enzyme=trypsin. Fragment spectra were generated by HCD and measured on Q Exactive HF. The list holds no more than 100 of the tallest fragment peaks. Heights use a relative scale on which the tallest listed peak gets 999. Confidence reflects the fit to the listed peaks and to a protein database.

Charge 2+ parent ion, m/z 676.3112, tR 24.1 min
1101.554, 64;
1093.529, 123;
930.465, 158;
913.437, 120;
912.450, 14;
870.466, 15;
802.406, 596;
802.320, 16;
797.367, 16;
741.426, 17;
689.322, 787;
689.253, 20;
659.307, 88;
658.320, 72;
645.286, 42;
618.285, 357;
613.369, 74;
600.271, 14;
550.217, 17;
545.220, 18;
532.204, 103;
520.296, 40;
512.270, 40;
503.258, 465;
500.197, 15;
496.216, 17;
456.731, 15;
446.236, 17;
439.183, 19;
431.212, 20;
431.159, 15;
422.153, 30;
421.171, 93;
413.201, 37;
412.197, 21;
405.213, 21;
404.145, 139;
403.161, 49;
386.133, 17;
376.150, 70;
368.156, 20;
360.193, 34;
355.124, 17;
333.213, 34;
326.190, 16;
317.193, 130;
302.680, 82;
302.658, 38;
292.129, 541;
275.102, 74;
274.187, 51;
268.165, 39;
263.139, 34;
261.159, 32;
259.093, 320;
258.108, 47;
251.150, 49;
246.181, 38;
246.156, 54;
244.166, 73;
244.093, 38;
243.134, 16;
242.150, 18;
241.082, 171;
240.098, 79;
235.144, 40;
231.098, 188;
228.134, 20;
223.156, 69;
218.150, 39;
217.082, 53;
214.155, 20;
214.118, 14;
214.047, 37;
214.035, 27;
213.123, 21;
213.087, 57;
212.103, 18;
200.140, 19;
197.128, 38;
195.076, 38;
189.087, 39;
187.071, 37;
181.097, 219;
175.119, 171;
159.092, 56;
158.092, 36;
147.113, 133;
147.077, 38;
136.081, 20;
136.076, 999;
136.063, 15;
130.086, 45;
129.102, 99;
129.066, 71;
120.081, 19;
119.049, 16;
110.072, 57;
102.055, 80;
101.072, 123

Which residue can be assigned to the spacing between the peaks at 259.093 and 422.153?
Between the peaks lies a gap of 163.060, matching tyrosine (Y), for which the residue mass is 163.063.

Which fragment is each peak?
101.072: imm. Q, 102.055: a1, 136.076: imm. Y, 158.092: y1-17, 175.119: y1, 187.071: int AD, 214.155: int QL-28, 231.098: a2, 240.098: int GEA-18, 241.082: b2-18, 242.150: int QL, 244.093: int ADG, 246.156: y2, 258.108: int GEA, 259.093: b2, 292.129: int YQ, 317.193: y3, 403.161: int EYQ-18, 404.145: b3-18, 405.213: int YQL, 421.171: int EYQ, 422.153: b3, 446.236: y4, 456.731: y9-18^2+, 503.258: y5, 532.204: b4-18, 550.217: b4, 600.271: y6-18, 618.285: y6, 645.286: b5-18, 689.322: y7, 802.406: y8, 912.450: y9-18, 913.437: y9-17, 930.465: y9, 1093.529: y10

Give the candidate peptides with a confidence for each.
1. EEYQLADGEAAR, probability 99%